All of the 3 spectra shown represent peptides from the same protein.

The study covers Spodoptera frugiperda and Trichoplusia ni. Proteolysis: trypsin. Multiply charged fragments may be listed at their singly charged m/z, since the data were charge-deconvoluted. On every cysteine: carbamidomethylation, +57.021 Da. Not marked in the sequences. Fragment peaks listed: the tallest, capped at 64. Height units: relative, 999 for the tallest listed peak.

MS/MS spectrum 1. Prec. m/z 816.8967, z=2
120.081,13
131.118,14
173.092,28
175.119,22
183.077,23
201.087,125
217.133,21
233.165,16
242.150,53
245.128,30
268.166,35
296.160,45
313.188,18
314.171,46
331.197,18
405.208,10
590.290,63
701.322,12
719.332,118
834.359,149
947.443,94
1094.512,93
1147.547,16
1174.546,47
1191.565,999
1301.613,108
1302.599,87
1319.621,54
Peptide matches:
1. EAIQPFIDEGQTER	99%
Identified fragments:
* 120.081 = imm F
* 173.092 = a2
* 175.119 = y1
* 183.077 = b2-H2O
* 201.087 = b2
* 217.133 = internal PF-CO
* 242.150 = internal IQ
* 245.128 = internal PF
* 296.160 = b3-H2O
* 313.188 = internal AIQ
* 314.171 = b3
* 405.208 = y3
* 590.290 = y5
* 701.322 = y6-H2O
* 719.332 = y6
* 834.359 = y7
* 947.443 = y8
* 1094.512 = y9
* 1174.546 = y10-NH3
* 1191.565 = y10
* 1301.613 = y11-H2O
* 1302.599 = y11-NH3
* 1319.621 = y11

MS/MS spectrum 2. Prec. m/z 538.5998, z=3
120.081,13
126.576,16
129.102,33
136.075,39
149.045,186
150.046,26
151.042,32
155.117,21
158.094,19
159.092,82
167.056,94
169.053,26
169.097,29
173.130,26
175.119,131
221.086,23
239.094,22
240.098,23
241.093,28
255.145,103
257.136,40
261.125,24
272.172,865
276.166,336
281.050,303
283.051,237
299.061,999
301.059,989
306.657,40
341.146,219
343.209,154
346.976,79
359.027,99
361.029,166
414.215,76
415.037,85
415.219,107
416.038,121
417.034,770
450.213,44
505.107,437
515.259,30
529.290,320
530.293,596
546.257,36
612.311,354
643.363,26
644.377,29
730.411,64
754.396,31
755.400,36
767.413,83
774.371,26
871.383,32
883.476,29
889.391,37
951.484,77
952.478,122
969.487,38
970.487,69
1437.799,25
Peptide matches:
1. IATEMLDDIPAGDPR	99%
Identified fragments:
* 158.094 = y1-NH3
* 175.119 = y1
* 255.145 = y2-NH3
* 272.172 = y2
* 306.657 = y6 2+
* 415.219 = b4
* 515.259 = y5
* 546.257 = b5
* 612.311 = y6
* 774.371 = b7
* 871.383 = b8-H2O
* 889.391 = b8

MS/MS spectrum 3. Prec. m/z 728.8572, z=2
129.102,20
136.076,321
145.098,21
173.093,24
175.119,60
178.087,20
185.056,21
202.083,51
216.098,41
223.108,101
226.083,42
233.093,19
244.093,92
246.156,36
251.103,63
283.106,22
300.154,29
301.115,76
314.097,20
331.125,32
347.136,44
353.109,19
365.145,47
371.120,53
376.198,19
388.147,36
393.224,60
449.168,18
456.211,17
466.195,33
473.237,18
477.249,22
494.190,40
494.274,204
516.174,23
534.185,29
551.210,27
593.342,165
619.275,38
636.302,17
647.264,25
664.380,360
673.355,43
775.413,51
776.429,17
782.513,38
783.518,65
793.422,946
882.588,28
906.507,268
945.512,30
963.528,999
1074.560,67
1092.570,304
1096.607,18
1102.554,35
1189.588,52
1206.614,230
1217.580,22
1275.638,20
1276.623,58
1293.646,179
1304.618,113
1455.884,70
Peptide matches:
1. YSNEGIEAVTFAR	99%
Identified fragments:
* 136.076 = imm Y
* 175.119 = y1
* 202.083 = internal SN
* 216.098 = internal NE-CO
* 223.108 = a2
* 226.083 = internal NE-H2O
* 233.093 = b2-H2O
* 244.093 = internal NE
* 246.156 = y2
* 251.103 = b2
* 283.106 = internal NEG-H2O
* 300.154 = internal EGI
* 301.115 = internal NEG
* 331.125 = internal SNE
* 347.136 = b3-H2O
* 365.145 = b3
* 376.198 = y3-NH3
* 388.147 = internal SNEG
* 393.224 = y3
* 466.195 = a4
* 477.249 = y4-NH3
* 494.190 = b4
* 494.274 = y4
* 534.185 = b5-NH3
* 551.210 = b5
* 593.342 = y5
* 647.264 = b6-NH3
* 664.380 = y6
* 775.413 = y7-H2O
* 793.422 = y7
* 906.507 = y8
* 945.512 = y9-H2O
* 963.528 = y9
* 1074.560 = y10-H2O
* 1092.570 = y10
* 1189.588 = y11-NH3
* 1206.614 = y11
* 1275.638 = y12-H2O
* 1276.623 = y12-NH3
* 1293.646 = y12

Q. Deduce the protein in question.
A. Nuclear pore complex protein Nup133 (LOC113492995, A0A7E5VE26, Trichoplusia ni).

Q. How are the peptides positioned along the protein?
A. IATEMLDDIPAGDPR (537-551), EAIQPFIDEGQTER (809-822), YSNEGIEAVTFAR (856-868).

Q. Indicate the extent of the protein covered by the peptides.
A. In residues: 42 of 1134, or 4%.